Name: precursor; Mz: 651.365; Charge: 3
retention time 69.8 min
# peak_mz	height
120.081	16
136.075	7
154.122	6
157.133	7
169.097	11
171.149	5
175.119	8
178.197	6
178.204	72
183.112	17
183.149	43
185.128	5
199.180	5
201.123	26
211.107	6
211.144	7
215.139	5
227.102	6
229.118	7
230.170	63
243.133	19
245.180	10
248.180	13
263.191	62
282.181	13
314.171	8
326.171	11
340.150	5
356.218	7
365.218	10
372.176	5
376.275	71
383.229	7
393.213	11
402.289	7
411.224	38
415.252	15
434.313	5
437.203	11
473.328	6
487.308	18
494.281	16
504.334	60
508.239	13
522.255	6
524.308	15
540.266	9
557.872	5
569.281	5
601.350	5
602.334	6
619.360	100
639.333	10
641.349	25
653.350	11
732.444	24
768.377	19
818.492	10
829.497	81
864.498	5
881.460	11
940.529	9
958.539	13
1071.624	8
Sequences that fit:
* EVEPALELLEPIDQK(tmt), firm
Modifications: a TMT 6/10/11-plex tag on K15
Calculated monoisotopic mass: 1951.0717 Da
Bonds covered: 10 of 14
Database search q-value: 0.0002
Precursor neutral mass: 1951.073 Da
Order not shown by the fragments: E1-V2, E3-L6
Peak assignments: 157.133 (int AL-CO), 169.097 (int PA), 183.149 (int PI-CO), 185.128 (int AL), 201.123 (a2), 211.107 (b2-H2O), 211.144 (int PI), 215.139 (int LE-CO), 227.102 (int EP), 229.118 (b2), 230.170 (whole tag), 243.133 (int LE), 282.181 (int PAL), 314.171 (int ALE), 326.171 (int VEP), 340.150 (b3-H2O), 356.218 (int LEL), 376.275 (y1), 411.224 (int EPAL), 415.252 (y5++), 437.203 (b4-H2O), 487.308 (y2-NH3), 504.334 (y2), 508.239 (b5-H2O), 524.308 (int PALEL), 601.350 (y3-H2O), 602.334 (y3-NH3), 619.360 (y3), 639.333 (b6), 732.444 (y4), 768.377 (b7), 829.497 (y5), 881.460 (b8), 940.529 (y6-H2O), 958.539 (y6), 1071.624 (y7)

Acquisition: This one is from Mus musculus. Enzyme: trypsin. Run on Orbitrap Fusion Lumos, fragmented with HCD.